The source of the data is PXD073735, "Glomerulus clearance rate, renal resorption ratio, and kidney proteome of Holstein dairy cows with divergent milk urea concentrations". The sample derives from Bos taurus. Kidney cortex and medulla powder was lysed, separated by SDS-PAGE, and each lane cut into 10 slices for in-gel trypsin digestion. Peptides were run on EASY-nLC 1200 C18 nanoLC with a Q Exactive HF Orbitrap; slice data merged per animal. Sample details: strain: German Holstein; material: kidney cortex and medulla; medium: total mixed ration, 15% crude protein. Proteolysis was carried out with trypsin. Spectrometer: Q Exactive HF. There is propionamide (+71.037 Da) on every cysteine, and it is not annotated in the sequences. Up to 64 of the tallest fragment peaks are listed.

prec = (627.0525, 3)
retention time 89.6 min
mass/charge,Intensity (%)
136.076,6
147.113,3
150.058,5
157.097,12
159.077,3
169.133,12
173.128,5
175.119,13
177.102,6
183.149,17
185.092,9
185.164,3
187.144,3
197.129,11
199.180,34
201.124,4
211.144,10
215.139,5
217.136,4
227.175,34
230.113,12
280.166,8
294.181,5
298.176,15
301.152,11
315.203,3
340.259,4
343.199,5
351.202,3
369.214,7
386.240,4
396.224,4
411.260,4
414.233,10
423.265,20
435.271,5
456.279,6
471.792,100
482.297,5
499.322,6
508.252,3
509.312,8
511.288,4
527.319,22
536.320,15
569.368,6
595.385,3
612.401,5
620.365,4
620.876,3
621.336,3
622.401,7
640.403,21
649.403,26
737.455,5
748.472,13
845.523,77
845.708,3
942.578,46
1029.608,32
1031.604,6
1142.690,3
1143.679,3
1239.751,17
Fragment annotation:
175.119	y(1)
435.271	y(3)
536.320	y(4)
649.403	y(5)
748.472	y(6)
845.523	y(7)
423.265	y(7)++
942.578	y(8)
471.792	y(8)++
1029.608	y(9)
1142.690	y(10)
1239.751	y(11)
227.175	b(2)
340.259	b(3)
569.368	b(6)
640.403	b(7)
737.455	b(8)
199.180	a(2)
157.097	int(SP-CO)
159.077	int(TG)
169.133	int(PV-CO)
173.128	int(IS-CO)
183.149	int(PI-CO)
185.092	int(SP)
187.144	int(IT-CO)
197.129	int(PV)
201.124	int(IS)
211.144	int(PI)
215.139	int(IT)
230.113	int(TGA)
280.166	int(PIS-H2O)
294.181	int(PPV)
298.176	int(PIS)
301.152	int(TGAA)
343.199	int(ITGA)
369.214	int(APIS)
411.260	int(PVLT)
Peptide: LLITGAAPISPPVLTFLR
Reliability: 99%
Formula: C90H151N21O22
Precursor mass error: +0.8 ppm
Share of listed intensity explained: 81%
Cleavages seen: 13 of 17
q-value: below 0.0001
Source protein: Long-chain-fatty-acid--CoA ligase (ACSL5, A0AAA9U1A1)
Location: 448-465
Observed mass: 1878.136 Da